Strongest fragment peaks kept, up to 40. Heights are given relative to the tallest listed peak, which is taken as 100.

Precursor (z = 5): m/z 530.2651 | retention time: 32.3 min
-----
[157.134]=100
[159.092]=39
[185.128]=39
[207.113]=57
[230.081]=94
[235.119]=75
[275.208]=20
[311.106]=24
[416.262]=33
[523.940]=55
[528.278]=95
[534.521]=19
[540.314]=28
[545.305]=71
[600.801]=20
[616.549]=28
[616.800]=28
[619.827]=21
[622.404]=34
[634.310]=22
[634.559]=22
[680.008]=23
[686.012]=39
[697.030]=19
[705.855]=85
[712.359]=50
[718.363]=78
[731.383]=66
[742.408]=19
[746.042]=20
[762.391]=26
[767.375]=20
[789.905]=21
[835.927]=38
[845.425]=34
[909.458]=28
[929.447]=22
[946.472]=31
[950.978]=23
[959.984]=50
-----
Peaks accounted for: 275.208 = y2 | 622.404 = y5 | 619.827 = y10 2+ | 705.855 = y12 2+ | 762.391 = y13 2+ | 835.927 = y14 2+ | 909.458 = y15 2+ | 959.984 = y16 2+ | 686.012 = y17 3+ | 718.363 = y18 3+ | 767.375 = y19 3+ | 185.128 = b2 | 950.978 = y16-H2O 2+ | 528.278 = b5-CH4SO | 157.134 = a2
Proposed sequence: LAYM[Oxidation]PHTFFIGDHANM[Oxidation]FPHLKK, probability 0.99
Modified residues: oxidation on M4 and oxidation on M16
Chemical formula: C124H179N31O30S2
Calculated mass: 2646.2876 Da
Mass error: +0.6 ppm
Explained intensity: 43%
Bond coverage: 12 of 21
Organism: Homo sapiens
Order taken from the database: L1-A2, G11-D12, H13-F17, P18-L20

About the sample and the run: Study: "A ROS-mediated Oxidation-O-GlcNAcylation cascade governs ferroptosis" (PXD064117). Sample organism: Homo sapiens. Sample details: material: gel band of OGT protein; extract: SDS-PAGE in-gel trypsin digest. Digestion of the proteins employed trypsin. Mass spectrometer: Orbitrap Fusion Lumos. Fragmentation method: HCD.